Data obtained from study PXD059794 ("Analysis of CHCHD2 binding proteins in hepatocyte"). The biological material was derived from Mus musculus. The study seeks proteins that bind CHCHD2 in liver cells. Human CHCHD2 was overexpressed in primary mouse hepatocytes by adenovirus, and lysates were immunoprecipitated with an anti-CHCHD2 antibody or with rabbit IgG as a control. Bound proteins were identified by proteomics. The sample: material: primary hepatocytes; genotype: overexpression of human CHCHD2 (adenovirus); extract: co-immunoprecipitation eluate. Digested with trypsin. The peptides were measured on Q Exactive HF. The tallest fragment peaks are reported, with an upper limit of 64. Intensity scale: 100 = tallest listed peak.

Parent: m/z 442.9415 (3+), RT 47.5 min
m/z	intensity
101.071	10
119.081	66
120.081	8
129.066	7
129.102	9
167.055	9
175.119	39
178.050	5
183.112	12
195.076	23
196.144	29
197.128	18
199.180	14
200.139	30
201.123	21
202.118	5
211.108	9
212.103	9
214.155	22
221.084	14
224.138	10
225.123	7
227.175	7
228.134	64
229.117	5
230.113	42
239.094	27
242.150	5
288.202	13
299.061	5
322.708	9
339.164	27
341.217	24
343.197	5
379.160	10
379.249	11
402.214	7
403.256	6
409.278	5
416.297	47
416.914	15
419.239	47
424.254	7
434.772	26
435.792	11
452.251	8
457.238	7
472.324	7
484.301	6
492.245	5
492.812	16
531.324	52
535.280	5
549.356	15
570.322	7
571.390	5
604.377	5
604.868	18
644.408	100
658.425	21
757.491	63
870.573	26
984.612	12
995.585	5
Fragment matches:
644.41  y5
228.13  int(LN)
757.49  y6
531.32  y4
416.30  y3
230.11  b2
175.12  y1
200.14  y3-NH3^2
870.57  y7
341.22  int(LNL)
214.16  int(QL-CO)
201.12  int(LD-CO)
604.87  y10-NH3^2
492.81  y8^2
549.36  y9^2
199.18  int(LL-CO)
288.20  y2
984.61  y8
435.79  y7^2
379.25  y6^2
101.07  imm Q
322.71  y5^2
212.10  b2-H2O
570.32  b5
457.24  b4
227.18  int(LL)
484.30  y8-NH3^2
343.20  b3
229.12  int(LD)
242.15  int(QL)
604.38  y10-H2O^2
202.12  a2
First choice: TQLNLLLDKLR
Confidence: confident
Elemental formula: C59H107N17O17
Mass error: -0.3 ppm
Organism: Mus musculus